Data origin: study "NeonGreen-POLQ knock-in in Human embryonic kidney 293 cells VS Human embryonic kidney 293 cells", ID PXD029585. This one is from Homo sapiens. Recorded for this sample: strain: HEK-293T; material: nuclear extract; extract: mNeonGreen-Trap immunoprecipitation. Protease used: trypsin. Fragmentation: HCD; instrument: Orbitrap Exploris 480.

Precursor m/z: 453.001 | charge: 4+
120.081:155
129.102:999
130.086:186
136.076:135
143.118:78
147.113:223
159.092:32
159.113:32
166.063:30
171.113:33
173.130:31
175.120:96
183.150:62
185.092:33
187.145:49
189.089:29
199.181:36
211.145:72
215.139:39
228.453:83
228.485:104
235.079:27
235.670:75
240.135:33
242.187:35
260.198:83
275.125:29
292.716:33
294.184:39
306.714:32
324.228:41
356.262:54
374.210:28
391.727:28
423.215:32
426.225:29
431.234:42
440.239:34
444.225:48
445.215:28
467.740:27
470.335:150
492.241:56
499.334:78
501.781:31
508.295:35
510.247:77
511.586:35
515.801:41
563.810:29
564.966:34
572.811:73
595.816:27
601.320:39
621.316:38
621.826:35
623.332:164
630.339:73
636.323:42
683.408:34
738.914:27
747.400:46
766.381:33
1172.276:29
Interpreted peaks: 147.113 y1 +K, 260.198 y2 +I, 187.145 y3 2+ +I, 470.335 y4 +P, 235.670 y4 2+, 356.262 y6 2+ +IK, 129.102 y1-H2O, 130.086 y1-NH3, 242.187 y2-H2O, 324.228 int PII, 120.081 immonium F
Proposed sequence: M[+15.9949]SSFKEEKDIKPIIK (confidence 90%)
Modified residues: oxidation on M1
Formula: C81H137N19O25S
Matched intensity: 45%
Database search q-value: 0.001
Source protein: Scaffold attachment factor B2 (SAFB2, Q14151)
Organism: Homo sapiens